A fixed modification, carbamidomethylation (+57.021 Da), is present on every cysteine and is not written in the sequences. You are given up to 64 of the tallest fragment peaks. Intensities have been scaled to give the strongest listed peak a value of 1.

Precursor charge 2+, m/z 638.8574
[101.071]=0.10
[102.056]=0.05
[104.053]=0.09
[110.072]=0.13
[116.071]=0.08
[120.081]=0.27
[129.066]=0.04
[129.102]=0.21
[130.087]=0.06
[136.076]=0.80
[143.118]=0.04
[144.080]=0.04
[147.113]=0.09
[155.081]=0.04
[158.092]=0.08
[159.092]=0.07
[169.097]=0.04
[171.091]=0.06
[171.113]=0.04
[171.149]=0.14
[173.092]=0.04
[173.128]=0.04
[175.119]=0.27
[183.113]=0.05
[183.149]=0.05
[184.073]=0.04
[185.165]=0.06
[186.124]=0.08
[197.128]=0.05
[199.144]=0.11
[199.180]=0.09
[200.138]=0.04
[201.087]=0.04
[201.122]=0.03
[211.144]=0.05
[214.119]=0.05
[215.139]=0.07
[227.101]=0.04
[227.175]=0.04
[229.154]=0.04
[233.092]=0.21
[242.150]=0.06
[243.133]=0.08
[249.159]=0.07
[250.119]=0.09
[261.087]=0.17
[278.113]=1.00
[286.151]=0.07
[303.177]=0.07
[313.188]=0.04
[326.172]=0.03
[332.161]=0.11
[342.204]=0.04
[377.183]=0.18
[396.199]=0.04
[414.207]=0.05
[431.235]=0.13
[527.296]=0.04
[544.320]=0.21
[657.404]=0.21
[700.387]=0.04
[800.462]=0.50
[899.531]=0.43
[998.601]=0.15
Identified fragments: 147.11 = y1 | 199.14 = b2 | 129.10 = y1-H2O | 130.09 = y1-NH3 | 171.15 = a2 | 136.08 = imm Y
Ranking:
1. VVIVAYLDAADK: 0.45

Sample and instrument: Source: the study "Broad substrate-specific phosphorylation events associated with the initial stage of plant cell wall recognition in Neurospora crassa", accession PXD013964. The sample was taken from Neurospora crassa. Experimental condition: strain: FGSC 2489; genotype: wild type; medium: Vogel's salts, pre-grown on 2% sucrose; treatment: glucomannodextrins; dose: 2 mM; time: 2 minute. The digest was prepared with trypsin. Note that the instrument was Q Exactive.